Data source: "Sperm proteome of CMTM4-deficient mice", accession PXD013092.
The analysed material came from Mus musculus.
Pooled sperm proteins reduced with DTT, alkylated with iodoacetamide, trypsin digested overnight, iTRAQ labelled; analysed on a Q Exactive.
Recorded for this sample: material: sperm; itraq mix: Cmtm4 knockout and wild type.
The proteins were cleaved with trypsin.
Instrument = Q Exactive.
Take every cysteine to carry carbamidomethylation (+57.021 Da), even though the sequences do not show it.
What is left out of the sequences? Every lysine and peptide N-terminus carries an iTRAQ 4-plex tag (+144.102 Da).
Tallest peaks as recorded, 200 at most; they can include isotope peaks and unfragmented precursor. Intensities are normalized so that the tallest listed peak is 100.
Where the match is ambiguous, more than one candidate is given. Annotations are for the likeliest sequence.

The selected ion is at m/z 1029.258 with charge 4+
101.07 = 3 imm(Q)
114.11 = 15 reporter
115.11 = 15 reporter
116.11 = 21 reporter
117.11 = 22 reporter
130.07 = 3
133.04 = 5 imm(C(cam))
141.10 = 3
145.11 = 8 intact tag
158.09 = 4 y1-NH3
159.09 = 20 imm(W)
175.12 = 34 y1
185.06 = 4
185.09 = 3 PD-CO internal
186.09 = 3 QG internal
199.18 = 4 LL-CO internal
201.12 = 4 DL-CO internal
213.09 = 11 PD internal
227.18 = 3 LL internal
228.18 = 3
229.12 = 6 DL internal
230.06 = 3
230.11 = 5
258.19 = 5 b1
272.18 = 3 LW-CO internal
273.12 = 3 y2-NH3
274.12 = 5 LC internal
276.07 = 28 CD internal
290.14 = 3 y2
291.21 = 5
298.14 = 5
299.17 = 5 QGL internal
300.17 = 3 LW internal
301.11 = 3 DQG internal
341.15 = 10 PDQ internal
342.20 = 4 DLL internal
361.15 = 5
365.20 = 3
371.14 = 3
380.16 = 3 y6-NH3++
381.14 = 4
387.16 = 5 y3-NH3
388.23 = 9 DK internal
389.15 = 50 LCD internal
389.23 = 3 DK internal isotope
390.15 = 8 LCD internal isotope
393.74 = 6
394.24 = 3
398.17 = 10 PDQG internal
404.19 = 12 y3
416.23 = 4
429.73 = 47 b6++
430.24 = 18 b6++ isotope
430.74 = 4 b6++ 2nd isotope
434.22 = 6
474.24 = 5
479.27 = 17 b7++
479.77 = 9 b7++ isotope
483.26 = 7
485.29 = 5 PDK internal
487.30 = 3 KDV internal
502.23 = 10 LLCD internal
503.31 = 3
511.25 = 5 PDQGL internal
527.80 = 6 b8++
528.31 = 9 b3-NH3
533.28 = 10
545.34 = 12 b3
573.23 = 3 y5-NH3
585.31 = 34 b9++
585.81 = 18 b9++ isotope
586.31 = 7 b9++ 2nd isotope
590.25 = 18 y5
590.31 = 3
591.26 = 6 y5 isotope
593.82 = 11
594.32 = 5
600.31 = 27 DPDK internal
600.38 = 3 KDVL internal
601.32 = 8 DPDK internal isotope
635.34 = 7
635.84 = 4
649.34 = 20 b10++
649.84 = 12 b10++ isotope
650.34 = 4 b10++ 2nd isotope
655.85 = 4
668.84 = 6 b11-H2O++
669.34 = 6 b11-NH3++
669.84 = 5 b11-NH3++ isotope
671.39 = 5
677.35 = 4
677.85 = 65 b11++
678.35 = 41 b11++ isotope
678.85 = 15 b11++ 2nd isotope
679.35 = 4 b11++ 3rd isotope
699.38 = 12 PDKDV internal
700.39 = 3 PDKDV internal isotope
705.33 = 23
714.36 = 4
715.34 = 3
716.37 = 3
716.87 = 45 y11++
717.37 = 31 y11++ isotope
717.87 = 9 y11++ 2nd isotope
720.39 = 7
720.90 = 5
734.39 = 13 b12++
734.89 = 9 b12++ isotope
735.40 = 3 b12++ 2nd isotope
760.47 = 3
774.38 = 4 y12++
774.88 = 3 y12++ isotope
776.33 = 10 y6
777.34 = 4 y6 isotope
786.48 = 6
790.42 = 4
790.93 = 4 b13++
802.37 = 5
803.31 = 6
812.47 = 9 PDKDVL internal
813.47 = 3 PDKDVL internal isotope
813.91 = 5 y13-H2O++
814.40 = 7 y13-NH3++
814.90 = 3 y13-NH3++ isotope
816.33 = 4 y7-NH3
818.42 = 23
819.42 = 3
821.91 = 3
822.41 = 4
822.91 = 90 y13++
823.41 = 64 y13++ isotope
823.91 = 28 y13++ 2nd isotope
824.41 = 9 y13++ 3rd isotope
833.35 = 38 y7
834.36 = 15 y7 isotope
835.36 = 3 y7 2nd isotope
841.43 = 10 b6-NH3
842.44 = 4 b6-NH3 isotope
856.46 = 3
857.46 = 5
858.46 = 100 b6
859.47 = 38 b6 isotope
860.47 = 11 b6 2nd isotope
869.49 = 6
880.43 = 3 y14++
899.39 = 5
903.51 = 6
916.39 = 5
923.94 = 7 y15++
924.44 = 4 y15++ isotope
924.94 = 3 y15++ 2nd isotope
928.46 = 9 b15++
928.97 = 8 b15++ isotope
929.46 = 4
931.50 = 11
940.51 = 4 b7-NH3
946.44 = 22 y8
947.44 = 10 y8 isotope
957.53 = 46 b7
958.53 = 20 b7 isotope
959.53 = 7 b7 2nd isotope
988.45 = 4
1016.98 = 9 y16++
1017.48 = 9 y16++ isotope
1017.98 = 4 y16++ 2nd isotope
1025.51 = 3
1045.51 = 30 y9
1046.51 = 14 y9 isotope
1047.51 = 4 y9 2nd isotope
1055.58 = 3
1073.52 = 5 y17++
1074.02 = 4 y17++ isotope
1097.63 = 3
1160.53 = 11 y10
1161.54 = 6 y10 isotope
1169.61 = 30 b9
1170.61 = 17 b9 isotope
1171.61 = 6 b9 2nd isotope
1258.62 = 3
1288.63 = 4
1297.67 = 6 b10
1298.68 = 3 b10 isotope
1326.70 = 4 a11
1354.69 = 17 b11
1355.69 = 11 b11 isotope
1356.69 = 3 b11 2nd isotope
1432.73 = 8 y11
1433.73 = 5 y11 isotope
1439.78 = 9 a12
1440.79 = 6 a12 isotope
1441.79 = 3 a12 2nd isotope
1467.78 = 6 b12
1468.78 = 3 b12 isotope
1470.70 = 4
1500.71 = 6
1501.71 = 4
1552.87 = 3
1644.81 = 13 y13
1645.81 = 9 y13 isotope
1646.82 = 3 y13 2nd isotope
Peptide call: IMRPTDVPDQGLLCDLLWSDPDKDVLGWGENDR
Assignment confidence: 0.99
Modifications: only the fixed ones | Molecular formula: C174[13C]6H281N47[15N]2O57S2 | Matched intensity: 85% | Bond coverage: 27 of 32 | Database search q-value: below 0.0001 | Species: Mus musculus | Observed mass: 4113.003 Da